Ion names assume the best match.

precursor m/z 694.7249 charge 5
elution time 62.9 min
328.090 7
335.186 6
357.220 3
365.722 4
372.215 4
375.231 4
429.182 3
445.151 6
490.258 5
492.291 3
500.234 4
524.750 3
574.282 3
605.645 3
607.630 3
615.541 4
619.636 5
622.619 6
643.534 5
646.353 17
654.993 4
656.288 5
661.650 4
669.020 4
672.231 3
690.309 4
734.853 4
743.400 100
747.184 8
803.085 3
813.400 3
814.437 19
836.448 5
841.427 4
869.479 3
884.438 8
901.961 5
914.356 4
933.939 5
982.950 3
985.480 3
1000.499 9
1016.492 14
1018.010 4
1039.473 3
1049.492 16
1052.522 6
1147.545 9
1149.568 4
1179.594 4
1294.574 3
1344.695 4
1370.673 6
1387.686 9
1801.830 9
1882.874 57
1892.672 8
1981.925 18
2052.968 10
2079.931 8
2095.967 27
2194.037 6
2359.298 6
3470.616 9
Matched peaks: 375.231 -> y3 +LSR, 490.258 -> y4 +D, 646.353 -> y6 +GV, 743.400 -> y7 +P, 814.437 -> y8 +A, 1000.499 -> y10 +DA, 1147.545 -> y11 +M(ox), 574.282 -> y11^2, 914.356 -> b7, 2194.037 -> b20, 357.220 -> y3-H2O, 1039.473 -> b19-NH3^2
Proposed peptides:
1) KNHEEEM(ox)NALRGQVGGDVNVEM(ox)DAAPGVDLSR | 90%
PTMs: oxidation on M7 and oxidation on M22 | Elemental formula: C140H229N45O54S2 | Precursor mass error: -3.4 ppm | Cleavages seen: 9 of 31 | Measured neutral mass: 3468.588 Da

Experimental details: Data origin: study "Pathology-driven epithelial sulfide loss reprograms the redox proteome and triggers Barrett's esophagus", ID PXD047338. This sample is of Homo sapiens origin. Experimental condition: material: esophageal biopsy. For digestion, trypsin was used. Instrument used: timsTOF Pro 2.